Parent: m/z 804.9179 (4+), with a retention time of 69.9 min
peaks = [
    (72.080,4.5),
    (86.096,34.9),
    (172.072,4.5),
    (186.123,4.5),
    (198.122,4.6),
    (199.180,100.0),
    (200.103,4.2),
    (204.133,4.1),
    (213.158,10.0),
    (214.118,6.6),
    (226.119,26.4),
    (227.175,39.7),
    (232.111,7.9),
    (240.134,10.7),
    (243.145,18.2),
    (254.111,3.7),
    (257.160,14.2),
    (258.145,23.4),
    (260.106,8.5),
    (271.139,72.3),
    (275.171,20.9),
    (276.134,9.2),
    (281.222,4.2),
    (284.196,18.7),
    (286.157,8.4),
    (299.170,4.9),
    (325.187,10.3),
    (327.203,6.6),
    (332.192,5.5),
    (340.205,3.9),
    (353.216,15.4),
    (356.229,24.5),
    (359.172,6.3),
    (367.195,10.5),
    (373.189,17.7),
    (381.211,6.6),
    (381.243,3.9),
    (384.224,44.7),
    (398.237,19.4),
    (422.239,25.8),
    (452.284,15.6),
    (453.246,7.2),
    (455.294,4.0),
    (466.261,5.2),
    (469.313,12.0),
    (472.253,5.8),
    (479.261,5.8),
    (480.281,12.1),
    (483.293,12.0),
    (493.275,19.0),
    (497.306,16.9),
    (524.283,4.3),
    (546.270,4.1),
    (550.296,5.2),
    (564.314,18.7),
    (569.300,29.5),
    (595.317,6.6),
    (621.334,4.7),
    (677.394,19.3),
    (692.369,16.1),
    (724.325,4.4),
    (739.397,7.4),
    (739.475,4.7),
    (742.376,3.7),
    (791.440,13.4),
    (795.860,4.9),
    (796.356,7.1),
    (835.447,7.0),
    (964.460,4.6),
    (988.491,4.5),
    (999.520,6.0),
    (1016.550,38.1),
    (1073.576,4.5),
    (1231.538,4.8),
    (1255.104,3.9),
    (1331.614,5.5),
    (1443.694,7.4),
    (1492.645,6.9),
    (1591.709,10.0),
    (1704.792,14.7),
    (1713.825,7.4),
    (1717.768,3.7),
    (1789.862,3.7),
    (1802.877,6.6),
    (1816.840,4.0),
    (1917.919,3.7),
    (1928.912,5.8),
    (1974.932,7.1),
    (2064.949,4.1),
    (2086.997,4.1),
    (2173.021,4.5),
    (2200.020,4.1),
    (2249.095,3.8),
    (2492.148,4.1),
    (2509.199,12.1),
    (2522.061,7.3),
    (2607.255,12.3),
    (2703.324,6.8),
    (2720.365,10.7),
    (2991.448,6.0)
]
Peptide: LLGNVLVC(cam)VLAHH(cam)FGHDFNPQVQAAFQK (speculative, 25%); LLGNVLVC(cam)VLAHHFGH(cam)DFNPQVQAAFQK (speculative, 25%); LLGNVLVC(cam)VLAHHFGHD(cam)FNPQVQAAFQK (speculative, 20%); anything else (speculative, 30%)
The site of the modification is ambiguous.
Measured neutral mass: 3215.642 Da
Peak labels for the leading candidate: 72.08 is immonium V | 86.10 is immonium L/I | 172.07 is GN internal | 186.12 is NV-CO internal | 198.12 is PQ-CO internal | 199.18 is a2+ | 200.10 is QA internal | 213.16 is VL internal | 214.12 is NV internal | 226.12 is PQ internal | 227.18 is b2+ | 232.11 is VC(cam)-CO internal | 257.16 is y2-H2O+ | 258.15 is y2-NH3+ | 260.11 is VC(cam) internal | 271.14 is GNV internal | 275.17 is y2+ | 276.13 is FQ internal | 284.20 is b3+ | 299.17 is VQA internal | 325.19 is PQV internal | 327.20 is NVL internal | 359.17 is VC(cam)V internal | 373.19 is LVC(cam) internal | 381.21 is b4-NH3+ | 384.22 is LGNV internal | 398.24 is b4+ | 422.24 is y3+ | 453.25 is PQVQ internal | 469.31 is a5+ | 480.28 is b5-NH3+ | 493.28 is y4+ | 497.31 is b5+ | 524.28 is PQVQA internal | 564.31 is y5+ | 595.32 is PQVQAA internal | 692.37 is y6+ | 791.44 is y7+ | 835.45 is b15-H2O++ | 964.46 is y16++ | 999.52 is y9-NH3+ | 1016.55 is y9+ | 2249.10 is y19+ | 2607.26 is y22+ | 2703.32 is y23-NH3+ | 2720.37 is y23+

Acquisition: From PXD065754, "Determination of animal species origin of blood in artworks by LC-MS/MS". Experimental condition: extract: tryptic peptide digest. The digest was prepared with trypsin. The experiment used timsTOF HT as its mass spectrometer.